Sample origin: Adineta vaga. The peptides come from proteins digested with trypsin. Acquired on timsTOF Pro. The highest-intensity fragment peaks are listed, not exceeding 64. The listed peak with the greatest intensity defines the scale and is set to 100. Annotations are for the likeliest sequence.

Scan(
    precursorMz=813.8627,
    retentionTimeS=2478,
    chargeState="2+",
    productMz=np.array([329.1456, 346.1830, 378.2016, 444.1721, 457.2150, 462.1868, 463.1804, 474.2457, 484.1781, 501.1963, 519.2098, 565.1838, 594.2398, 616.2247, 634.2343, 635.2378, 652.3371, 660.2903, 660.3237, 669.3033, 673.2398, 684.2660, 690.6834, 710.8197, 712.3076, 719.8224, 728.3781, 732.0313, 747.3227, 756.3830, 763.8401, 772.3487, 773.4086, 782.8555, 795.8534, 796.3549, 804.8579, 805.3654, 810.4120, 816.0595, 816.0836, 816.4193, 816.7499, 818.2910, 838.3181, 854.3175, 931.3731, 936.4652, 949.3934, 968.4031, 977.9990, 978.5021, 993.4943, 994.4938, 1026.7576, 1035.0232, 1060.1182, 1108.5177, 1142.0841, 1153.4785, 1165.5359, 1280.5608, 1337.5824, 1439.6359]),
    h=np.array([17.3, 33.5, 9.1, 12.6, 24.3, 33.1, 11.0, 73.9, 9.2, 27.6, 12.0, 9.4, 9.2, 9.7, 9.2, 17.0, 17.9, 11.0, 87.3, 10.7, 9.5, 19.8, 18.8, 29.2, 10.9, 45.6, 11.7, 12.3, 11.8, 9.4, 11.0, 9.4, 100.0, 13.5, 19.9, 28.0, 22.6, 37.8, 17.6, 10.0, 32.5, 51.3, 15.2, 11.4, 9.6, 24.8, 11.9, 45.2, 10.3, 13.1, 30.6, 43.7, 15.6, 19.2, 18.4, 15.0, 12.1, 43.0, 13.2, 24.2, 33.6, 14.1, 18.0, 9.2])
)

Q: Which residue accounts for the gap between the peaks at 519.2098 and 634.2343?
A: Gap 115.0245: asparagine (N) with deamidation, residue mass 115.0269.

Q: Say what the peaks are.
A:
329.1456 → b4-H2O
346.1830 → y3
444.1721 → b5-H2O
457.2150 → y4-NH3
462.1868 → b5
474.2457 → y4
501.1963 → b6-H2O
519.2098 → b6
616.2247 → b7-H2O
634.2343 → b7
660.2903 → y12-H2O++
660.3237 → y5
669.3033 → y12++
673.2398 → b8-H2O
710.8197 → y13-H2O++
719.8224 → y13++
756.3830 → y6-NH3
773.4086 → y6
804.8579 → p-H2O++
805.3654 → p-H2O++ 13C
854.3175 → b9
936.4652 → y7
949.3934 → b10-H2O
993.4943 → y8
994.4938 → y8 13C
1108.5177 → y9
1153.4785 → b11
1165.5359 → y10
1280.5608 → y11
1337.5824 → y12

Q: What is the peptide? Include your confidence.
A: TSTGDGN[Deamidated]GYLWQGNR
Estimated confidence: 99%